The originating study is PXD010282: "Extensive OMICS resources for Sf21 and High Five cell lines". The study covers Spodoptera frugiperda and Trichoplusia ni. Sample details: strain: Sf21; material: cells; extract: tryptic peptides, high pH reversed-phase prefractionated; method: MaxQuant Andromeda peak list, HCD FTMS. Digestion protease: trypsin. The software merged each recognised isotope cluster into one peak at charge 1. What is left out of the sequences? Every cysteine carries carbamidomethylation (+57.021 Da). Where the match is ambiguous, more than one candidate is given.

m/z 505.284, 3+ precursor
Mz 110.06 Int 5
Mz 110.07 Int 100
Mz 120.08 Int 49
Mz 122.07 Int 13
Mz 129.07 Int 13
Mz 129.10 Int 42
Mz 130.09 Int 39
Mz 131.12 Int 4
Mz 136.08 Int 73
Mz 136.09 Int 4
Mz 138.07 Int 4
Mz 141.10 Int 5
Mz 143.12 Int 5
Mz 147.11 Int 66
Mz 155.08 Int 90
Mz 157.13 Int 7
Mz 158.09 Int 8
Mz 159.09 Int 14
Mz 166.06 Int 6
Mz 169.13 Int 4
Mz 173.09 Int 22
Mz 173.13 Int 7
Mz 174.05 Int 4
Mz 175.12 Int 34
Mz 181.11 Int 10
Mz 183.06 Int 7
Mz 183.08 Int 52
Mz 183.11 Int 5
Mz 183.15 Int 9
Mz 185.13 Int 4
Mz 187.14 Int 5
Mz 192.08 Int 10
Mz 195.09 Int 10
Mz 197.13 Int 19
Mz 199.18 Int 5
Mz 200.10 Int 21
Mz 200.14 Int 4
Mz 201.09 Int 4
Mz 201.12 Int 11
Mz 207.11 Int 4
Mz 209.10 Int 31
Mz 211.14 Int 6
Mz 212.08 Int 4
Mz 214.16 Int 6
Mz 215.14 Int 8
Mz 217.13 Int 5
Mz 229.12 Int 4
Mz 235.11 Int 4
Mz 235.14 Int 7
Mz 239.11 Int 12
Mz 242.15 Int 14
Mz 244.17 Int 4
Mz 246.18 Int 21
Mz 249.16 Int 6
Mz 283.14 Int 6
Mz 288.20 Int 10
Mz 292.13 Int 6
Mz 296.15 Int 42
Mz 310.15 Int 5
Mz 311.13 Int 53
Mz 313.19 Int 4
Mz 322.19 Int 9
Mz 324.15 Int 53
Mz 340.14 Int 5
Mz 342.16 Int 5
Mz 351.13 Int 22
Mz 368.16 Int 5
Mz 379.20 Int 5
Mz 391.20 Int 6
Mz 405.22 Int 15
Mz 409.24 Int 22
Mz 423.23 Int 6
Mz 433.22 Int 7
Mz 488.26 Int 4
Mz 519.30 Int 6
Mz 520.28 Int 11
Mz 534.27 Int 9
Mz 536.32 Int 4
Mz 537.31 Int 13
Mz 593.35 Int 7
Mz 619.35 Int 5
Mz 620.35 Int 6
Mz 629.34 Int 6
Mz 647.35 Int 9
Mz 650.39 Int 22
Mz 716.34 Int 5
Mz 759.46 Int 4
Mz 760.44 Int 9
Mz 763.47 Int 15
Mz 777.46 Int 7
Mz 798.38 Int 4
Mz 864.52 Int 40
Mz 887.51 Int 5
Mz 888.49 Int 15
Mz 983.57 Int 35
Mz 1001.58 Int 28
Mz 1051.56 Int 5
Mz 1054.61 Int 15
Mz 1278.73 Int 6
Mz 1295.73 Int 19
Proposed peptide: EAQLAHTLLQYVK (0.99)
Bond coverage: 10 of 12
Matched peaks: 110.07 immonium H; 129.10 y1-H2O; 130.09 y1-NH3; 136.08 immonium Y; 147.11 y1; 157.13 internal LA-CO; 173.09 a2; 181.11 internal AH-CO; 183.08 b2-H2O; 185.13 internal LA; 187.14 internal TL-CO; 197.13 internal TL-H2O; 200.10 internal AQ; 201.09 b2; 209.10 internal AH; 214.16 internal QL-CO; 215.14 internal TL; 239.11 internal HT; 242.15 internal QL; 246.18 y2; 310.15 internal AHT; 311.13 b3-H2O; 313.19 internal AQL; 322.19 internal LAH; 391.20 internal QYV; 409.24 y3; 423.23 internal LAHT; 520.28 y4-NH3; 537.31 y4; 593.35 y10 2+; 650.39 y5; 763.47 y6; 864.52 y7; 983.57 y8-H2O; 1001.58 y8; 1054.61 y9-H2O